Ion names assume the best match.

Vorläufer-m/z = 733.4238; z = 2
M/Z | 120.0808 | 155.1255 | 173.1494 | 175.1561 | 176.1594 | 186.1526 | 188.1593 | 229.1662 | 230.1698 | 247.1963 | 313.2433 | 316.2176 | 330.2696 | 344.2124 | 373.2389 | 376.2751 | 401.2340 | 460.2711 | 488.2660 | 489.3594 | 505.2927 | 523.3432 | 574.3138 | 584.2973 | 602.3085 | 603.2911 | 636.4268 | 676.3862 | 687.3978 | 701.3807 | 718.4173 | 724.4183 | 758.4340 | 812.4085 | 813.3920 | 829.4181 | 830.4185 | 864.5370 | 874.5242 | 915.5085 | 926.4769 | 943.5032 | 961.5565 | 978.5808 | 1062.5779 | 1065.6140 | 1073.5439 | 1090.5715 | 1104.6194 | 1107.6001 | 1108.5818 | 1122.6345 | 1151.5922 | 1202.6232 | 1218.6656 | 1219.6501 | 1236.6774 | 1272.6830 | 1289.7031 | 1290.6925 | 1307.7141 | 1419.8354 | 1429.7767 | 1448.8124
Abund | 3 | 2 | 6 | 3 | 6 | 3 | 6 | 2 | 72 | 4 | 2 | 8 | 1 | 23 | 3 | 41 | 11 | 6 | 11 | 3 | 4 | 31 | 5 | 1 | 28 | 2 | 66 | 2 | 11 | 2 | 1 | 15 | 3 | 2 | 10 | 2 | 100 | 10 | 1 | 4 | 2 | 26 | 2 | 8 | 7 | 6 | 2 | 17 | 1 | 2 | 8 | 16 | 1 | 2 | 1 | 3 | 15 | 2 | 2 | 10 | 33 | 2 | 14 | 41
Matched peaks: 830.4185 is b(6) | 230.1698 is whole tag | 636.4268 is y(3) | 376.2751 is y(1) | 523.3432 is y(2) | 602.3085 is b(4) | 943.5032 is b(7) | 344.2124 is b(1) | 1090.5715 is b(8) | 1122.6345 is y(8) | 724.4183 is parent-H2O++ | 488.2660 is b(3) | 401.2340 is b(2) | 813.3920 is b(6)-NH3 | 864.5370 is y(5) | 316.2176 is a(1) | 978.5808 is y(6) | 1062.5779 is a(8) | 460.2711 is a(3) | 1065.6140 is y(7) | 574.3138 is a(4) | 915.5085 is a(7) | 120.0808 is immonium F | 373.2389 is a(2) | 812.4085 is b(6)-H2O | 926.4769 is b(7)-NH3 | 1073.5439 is b(8)-NH3 | 961.5565 is y(6)-NH3 | 584.2973 is b(4)-H2O | 1104.6194 is y(8)-H2O
Best hit: [+229.1629]-NGSNLDLFK[+229.1629] (0.99)
Formula: C60[13C]8H110N14[15N]2O19; Precursor error: -0.8 ppm; Explained intensity: 73%; Protein match: Probable malate:quinone oxidoreductase 2 (mqo2, P65424); Position in protein: 330-338; Protein's organism: Staphylococcus aureus; Precursor neutral mass: 1464.833 Da; Residues the ladder does not order: L5-D6

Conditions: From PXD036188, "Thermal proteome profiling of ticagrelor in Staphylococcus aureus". Material from Staphylococcus aureus was analysed. Recorded for this sample: tmt mix: ticagrelor doses and temperatures (2D thermal proteome profiling). The protease used was trypsin. The mass spectrometer was Q Exactive.